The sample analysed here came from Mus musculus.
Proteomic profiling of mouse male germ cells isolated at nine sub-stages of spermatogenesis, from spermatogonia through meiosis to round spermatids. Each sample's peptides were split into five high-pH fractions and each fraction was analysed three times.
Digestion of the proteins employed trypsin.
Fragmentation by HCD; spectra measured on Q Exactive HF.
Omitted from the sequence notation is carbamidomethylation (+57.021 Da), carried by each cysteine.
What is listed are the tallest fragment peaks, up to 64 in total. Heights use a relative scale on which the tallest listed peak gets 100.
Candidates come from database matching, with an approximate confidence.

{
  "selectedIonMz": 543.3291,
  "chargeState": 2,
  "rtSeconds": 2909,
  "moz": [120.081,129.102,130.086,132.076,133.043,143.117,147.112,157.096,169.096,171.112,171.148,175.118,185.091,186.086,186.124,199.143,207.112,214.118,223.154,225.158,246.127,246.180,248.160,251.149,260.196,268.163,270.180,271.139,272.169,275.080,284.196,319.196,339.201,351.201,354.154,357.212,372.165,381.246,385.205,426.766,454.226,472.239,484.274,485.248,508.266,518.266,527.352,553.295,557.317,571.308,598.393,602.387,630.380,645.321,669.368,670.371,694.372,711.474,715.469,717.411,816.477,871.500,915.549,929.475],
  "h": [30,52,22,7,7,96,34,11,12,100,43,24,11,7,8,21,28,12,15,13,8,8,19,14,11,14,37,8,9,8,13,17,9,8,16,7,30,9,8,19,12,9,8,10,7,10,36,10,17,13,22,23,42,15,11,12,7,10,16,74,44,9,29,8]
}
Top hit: AVVVSPSSLVK
Certainty: high
Alternatives: none
Molecular formula: C49H88N12O15; Theoretical neutral mass: 1084.6492 Da; Mass error: -5.1 ppm; Protein's organism: Mus musculus; Neutral mass: 1084.644 Da; Stretches of unproven order: A1-V2, P6-L9
Peak labels: 147.112: y1 | 246.180: y2 | 630.380: y6 | 717.411: y7 | 816.477: y8 | 915.549: y9 | 171.112: b2 | 270.180: b3 | 129.102: y1-H2O | 130.086: y1-NH3 | 143.117: a2 | 385.205: internal PSSL | 484.274: internal PSSLV
Probable co-eluting peptide: SFHILAVATK/2 at m/z 543.82, with 248.160: y2 | 319.196: y3 | 372.165: b3 | 485.248: b4 | 602.387: y6 | 669.368: b6 | 715.469: y7